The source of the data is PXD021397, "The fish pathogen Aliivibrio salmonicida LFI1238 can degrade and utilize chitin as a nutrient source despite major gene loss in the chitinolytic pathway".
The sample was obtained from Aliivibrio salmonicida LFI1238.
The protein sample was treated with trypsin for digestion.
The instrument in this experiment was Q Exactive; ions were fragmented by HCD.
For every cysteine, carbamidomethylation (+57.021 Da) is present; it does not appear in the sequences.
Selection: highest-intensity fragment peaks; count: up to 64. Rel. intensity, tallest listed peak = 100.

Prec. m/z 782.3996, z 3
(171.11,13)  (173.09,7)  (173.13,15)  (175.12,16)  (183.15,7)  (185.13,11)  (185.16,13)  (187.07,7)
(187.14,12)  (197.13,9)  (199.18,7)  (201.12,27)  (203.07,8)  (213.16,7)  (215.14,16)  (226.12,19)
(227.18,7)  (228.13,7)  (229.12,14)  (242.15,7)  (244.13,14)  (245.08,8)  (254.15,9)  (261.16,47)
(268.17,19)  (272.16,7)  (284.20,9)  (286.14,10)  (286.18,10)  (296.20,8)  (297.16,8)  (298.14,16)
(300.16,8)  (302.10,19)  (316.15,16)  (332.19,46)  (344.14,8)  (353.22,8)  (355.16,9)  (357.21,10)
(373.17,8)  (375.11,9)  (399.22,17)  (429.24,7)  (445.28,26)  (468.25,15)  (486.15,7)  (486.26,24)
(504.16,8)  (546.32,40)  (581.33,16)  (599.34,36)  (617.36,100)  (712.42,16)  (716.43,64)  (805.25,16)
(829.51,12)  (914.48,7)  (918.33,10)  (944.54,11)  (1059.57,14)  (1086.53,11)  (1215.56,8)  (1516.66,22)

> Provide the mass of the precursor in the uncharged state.
(m/z − 1.00728) × 3 = 2344.177 Da.

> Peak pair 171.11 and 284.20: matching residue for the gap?
Gap of 113.09 observed, consistent with residue mass 113.08 for leucine or isoleucine (L/I).

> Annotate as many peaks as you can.
261.16 → y2 +NK
332.19 → y3 +A
445.28 → y4 +L
546.32 → y5 +T
617.36 → y6 +A
716.43 → y7 +V
829.51 → y8 +L
944.54 → y9 +D
1059.57 → y10 +D
171.11 → b2 +LG
284.20 → b3 +I
399.22 → b4 +D
486.26 → b5 +S
599.34 → b6 +L
712.42 → b7 +L
914.48 → b9 +SD
1086.53 → b11 +GD
1516.66 → b15
244.13 → y2-NH3
468.25 → b5-H2O
581.33 → b6-H2O
173.09 → int AT
173.13 → int SL-CO
185.13 → int LA
185.16 → int LV-CO
187.07 → int AD
187.14 → int TL-CO
197.13 → int TL-H2O
199.18 → int LL-CO
201.12 → int SL
203.07 → int DS
213.16 → int LV
215.14 → int TL
227.18 → int LL
229.12 → int ID
245.08 → int DE
254.15 → int VAT-H2O
268.17 → int ATL-H2O
272.16 → int VAT
286.14 → int GID
286.18 → int ATL
298.14 → int IDS-H2O
302.10 → int GDE
316.15 → int IDS
344.14 → int DDL
357.21 → int ATLA
373.17 → int GIDS
375.11 → int SDGD
429.24 → int IDSL

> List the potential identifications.
LGIDSLLSDGDEADDLVATLANK - secure, 99%

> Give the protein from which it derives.
Flap endonuclease Xni (xni, B6EGG3), residues 96 to 118.

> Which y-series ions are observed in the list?
y2, y3, y4, y5, y6, y7, y8, y9 and y10.

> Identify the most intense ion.
Assignment for m/z 617.36: y6, i.e. the last 6 residues (ATLANK), charge 1+.